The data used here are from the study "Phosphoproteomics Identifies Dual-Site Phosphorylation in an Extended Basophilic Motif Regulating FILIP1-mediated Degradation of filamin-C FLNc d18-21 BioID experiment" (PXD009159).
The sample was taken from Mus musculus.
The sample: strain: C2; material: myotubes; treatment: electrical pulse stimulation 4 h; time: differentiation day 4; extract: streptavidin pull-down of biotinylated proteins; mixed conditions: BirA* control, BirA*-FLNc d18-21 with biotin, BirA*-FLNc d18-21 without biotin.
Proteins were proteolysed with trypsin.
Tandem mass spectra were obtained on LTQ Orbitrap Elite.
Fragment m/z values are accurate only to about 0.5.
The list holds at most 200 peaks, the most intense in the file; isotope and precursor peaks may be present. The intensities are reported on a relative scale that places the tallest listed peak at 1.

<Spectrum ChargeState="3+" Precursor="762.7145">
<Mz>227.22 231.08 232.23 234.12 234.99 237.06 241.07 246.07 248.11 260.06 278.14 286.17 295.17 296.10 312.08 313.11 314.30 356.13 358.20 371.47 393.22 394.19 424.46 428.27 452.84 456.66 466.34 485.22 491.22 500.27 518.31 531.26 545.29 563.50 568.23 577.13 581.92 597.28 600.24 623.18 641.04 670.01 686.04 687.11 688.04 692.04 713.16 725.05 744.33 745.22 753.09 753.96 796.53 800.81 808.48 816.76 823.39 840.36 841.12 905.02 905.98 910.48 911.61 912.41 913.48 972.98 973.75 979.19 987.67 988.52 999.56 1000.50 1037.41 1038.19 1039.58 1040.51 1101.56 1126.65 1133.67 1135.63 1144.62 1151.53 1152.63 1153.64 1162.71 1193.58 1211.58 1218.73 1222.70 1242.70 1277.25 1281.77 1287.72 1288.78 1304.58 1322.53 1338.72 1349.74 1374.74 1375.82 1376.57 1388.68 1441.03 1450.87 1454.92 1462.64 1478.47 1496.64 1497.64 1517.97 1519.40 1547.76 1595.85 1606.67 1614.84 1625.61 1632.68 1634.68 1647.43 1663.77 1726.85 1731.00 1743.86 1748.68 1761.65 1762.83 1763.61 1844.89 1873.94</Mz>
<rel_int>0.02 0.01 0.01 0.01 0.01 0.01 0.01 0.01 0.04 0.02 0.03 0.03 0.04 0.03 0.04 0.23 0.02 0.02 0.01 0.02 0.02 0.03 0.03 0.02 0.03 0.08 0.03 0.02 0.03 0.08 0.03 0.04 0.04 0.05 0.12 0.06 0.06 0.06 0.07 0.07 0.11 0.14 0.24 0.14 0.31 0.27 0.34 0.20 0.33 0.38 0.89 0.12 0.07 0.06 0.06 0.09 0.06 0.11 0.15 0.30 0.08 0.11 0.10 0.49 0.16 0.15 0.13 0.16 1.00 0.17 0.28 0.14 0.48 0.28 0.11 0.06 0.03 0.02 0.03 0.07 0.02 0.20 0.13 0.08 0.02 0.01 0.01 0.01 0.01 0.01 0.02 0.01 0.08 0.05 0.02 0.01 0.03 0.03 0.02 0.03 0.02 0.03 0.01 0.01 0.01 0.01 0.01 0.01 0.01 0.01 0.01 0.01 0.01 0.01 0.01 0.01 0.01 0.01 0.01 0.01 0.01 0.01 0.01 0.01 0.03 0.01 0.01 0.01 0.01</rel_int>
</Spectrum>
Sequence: LVEK(+8.01)ESQESLK(+8.01)SPEEEDQR(+10.01) (0.99)
Modified residues: a heavy SILAC label on K4, a heavy SILAC label on K11 and a heavy SILAC label on R19
Error: -0.7 ppm
Explained intensity: 48%
Bonds covered: 11 of 18
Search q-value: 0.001
Neutral mass: 2285.122 Da
Fragment matches:
m/z 313.11: y2
m/z 428.27: y3
m/z 686.04: y5
m/z 912.41: y7
m/z 456.66: y7^2
m/z 999.56: y8
m/z 500.27: y8^2
m/z 1135.63: y9
m/z 568.23: y9^2
m/z 840.36: y14^2
m/z 905.02: y15^2
m/z 972.98: y16^2
m/z 1037.41: y17^2
m/z 692.04: y17^3
m/z 725.05: y18^3
m/z 1151.53: b10
m/z 1287.72: b11
m/z 1374.74: b12
m/z 688.04: b12^2
m/z 800.81: b14^2
m/z 987.67: b17^2
m/z 913.48: y7 iso1
m/z 1000.50: y8 iso1
m/z 1152.63: b10 iso1
m/z 1288.78: b11 iso1